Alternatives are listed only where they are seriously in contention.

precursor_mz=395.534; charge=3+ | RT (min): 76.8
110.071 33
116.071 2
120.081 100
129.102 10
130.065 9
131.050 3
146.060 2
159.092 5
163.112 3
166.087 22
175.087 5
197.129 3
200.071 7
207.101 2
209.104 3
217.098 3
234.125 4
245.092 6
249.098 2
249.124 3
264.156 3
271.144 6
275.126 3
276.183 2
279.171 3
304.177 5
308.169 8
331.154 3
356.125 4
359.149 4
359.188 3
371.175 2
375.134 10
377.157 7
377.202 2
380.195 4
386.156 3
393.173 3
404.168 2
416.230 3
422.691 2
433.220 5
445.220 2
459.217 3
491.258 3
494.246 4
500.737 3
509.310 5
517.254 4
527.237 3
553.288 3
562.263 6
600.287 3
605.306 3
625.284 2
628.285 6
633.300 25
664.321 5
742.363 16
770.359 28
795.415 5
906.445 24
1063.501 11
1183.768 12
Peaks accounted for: [(166.087, "y1 +F"), (279.171, "y2 +L"), (416.230, "y3 +H"), (553.288, "y4 +H"), (795.415, "y6 +IE"), (664.321, "y5-18"), (906.445, "y7-17"), (245.092, "b2-17"), (234.125, "a2"), (275.126, "int. HH"), (380.195, "int. IEH"), (386.156, "int. EHH-18"), (404.168, "int. EHH"), (517.254, "int. IEHH"), (110.071, "imm(H)"), (120.081, "imm(F)")]
Match: NFQIEHHLF, 99%
Modified residues: none; Chemical formula: C56H77N15O14; Calculated mass: 1183.5774 Da; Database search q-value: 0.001; Order not shown by the fragments: N1-Q3, I4-E5
Further peaks fit a co-eluting peptide: RFEEAHFTF, charge 3, m/z 395.19; its peaks: b2 304.177, b3 433.220, b4 562.263, b5 633.300, b6 770.359

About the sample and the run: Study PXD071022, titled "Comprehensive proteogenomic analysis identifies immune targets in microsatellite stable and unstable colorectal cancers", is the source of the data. Source organism: Homo sapiens. These are peptides measured without any protease digest. Mass spectrometer used: Orbitrap Ascend.